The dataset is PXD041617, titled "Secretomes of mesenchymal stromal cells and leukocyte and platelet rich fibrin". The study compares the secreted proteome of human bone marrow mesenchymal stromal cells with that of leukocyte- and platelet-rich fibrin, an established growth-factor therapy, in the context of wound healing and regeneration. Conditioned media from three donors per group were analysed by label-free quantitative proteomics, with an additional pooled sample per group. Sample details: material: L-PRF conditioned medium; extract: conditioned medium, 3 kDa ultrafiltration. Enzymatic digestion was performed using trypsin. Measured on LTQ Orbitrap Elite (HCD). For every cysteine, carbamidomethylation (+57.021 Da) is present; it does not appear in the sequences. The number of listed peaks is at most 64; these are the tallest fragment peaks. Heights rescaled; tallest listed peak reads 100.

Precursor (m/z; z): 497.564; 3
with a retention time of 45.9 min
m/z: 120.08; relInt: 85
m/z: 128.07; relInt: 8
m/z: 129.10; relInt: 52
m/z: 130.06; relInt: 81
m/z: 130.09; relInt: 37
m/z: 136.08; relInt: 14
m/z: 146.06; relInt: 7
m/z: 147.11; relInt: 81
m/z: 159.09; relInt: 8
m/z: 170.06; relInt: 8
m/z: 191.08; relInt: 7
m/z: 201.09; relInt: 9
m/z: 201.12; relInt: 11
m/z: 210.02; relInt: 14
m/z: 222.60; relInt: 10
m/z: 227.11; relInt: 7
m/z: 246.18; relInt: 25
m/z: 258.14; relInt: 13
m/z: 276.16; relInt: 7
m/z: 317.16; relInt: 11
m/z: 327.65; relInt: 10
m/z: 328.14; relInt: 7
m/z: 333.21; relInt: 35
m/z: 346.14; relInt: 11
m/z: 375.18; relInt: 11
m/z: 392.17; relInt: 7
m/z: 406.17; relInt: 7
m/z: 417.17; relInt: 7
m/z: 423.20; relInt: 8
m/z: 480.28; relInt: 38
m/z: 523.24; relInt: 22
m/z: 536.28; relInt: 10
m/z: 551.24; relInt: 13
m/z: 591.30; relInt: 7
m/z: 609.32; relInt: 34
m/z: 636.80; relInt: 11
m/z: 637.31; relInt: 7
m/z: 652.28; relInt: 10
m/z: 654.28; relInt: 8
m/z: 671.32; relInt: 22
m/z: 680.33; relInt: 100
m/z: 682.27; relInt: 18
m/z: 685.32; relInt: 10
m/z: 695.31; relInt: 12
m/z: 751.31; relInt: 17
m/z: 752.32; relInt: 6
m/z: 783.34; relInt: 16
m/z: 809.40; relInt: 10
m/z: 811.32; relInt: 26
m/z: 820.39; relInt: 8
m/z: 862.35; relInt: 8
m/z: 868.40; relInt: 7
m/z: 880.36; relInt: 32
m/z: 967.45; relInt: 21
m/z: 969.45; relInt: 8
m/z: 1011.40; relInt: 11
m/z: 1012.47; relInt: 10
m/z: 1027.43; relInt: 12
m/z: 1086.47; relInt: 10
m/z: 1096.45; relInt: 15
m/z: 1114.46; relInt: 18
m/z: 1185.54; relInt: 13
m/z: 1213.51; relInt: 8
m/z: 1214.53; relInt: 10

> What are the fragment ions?
120.08 imm F | 129.10 y1-H2O+ | 130.09 y1-NH3+ | 147.11 y1+ | 191.08 a2+ | 201.09 internal EA | 246.18 y2+ | 333.21 y3+ | 375.18 b3+ | 406.17 b6++ | 480.28 y4+ | 551.24 internal SRFC | 609.32 y5+ | 636.80 y10++ | 654.28 a5+ | 671.32 y11-H2O++ | 680.33 y11++ | 682.27 b5+ | 809.40 y7+ | 811.32 b6+ | 969.45 y8+ | 1011.40 b8+

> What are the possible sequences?
MSRFCEAEFSVK
Match confidence: near certain, 99%

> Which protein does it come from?
Extracellular matrix protein 1 (ECM1, Q16610), residues 241 to 252.